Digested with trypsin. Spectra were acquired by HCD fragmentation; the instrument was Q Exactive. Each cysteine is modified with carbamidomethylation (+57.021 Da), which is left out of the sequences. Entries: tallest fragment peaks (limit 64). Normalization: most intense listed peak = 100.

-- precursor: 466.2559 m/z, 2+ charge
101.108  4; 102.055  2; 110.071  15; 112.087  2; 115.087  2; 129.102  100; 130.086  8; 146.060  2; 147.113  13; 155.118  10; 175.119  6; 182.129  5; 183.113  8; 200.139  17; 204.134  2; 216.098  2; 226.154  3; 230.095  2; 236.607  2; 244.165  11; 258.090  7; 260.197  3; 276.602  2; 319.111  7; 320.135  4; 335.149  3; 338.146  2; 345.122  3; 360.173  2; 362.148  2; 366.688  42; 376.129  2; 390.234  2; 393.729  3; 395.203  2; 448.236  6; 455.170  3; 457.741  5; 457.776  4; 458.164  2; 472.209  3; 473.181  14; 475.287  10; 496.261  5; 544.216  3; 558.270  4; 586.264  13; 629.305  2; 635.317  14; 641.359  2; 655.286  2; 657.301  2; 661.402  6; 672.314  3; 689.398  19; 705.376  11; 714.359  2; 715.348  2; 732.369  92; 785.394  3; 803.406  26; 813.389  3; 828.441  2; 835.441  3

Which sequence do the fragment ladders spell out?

The neutral mass calculated from the precursor m/z 466.2559 and charge 2+ is 930.497 Da.

y series, read from the C-terminus, beginning at water plus a proton (19.018):
y1 147.113: +128.095 = K
y2 260.197: +113.084 = L/I
y4 475.287: +215.090 = perhaps N + T, or Q + S (order unknown)
y5 635.317: +160.030 = C(+57.02)
y6 732.369: +97.052 = P
y7 803.406: +71.037 = A
From the end of the y ladder to the whole peptide (MH+): 128.10 = K

b ladder from the N-terminus, baseline proton = 1.007:
b2 200.139: +199.132 = perhaps A + K (order unknown)
b(n) 672.314: +472.175 = an unassigned stretch
b(n) 785.394: +113.080 = L/I
Last b ion to whole peptide (MH+, less water): 128.10 = K

From these steps alone: KAPC<215.090>LK. L stands for leucine or isoleucine, which have the same mass.

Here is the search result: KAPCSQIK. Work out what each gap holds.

The gap of 215.090 is SQ, calculated 215.091.
Peptide mass: 930.496 Da (calculated).

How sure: almost certain
Peak labels: {"129.102": "y1-H2O", "732.369": "y6", "366.688": "y6 2+", "803.406": "y7", "200.139": "b2", "473.181": "internal PCSQ", "635.317": "y5", "586.264": "internal PCSQI", "147.113": "y1", "475.287": "y4", "183.113": "b2-NH3", "130.086": "y1-NH3", "258.090": "internal PC", "182.129": "b2-H2O", "457.741": "parent-NH3 2+", "101.108": "a1", "785.394": "b7", "260.197": "y2", "672.314": "b6", "345.122": "internal PCS", "230.095": "internal PC-CO", "376.129": "internal CSQ", "714.359": "y6-H2O", "655.286": "b6-NH3", "715.348": "y6-NH3", "216.098": "internal SQ"}